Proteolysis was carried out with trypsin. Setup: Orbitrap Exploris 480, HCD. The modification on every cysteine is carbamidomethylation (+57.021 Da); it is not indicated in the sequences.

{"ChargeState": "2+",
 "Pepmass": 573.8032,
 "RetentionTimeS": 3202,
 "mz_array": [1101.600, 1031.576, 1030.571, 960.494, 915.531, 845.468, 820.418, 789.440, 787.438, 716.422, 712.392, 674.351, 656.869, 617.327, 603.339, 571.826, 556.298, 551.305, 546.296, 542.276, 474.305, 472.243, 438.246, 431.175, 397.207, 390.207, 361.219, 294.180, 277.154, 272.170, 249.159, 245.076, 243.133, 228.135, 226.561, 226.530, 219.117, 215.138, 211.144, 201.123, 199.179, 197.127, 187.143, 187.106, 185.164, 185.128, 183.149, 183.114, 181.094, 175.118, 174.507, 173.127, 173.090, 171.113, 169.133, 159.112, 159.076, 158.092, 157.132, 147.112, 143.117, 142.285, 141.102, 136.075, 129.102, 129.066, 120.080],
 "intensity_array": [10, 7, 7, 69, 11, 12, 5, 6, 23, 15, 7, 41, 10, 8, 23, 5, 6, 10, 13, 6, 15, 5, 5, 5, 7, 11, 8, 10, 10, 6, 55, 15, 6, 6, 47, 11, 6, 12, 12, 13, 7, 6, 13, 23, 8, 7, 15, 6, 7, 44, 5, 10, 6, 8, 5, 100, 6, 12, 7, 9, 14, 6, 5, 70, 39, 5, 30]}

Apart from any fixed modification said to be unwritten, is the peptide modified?
No, none.

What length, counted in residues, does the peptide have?
10 residues in total.

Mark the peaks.
  159.112 a2
  960.494 y8
  175.118 y1
  187.106 b2
  603.339 y5
  716.422 y6
  474.305 y4
  845.468 y7
  158.092 y1-NH3
  361.219 y3
  472.243 y8-NH3²⁺
  431.175 b4

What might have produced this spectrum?
SVDELELSVR - near certain, 99%

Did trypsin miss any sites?
Count: 0.

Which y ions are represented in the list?
y1, y3, y4, y5, y6, y7 and y8.

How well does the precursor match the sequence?
Theoretical m/z = 573.8037, thus error = -0.8 ppm.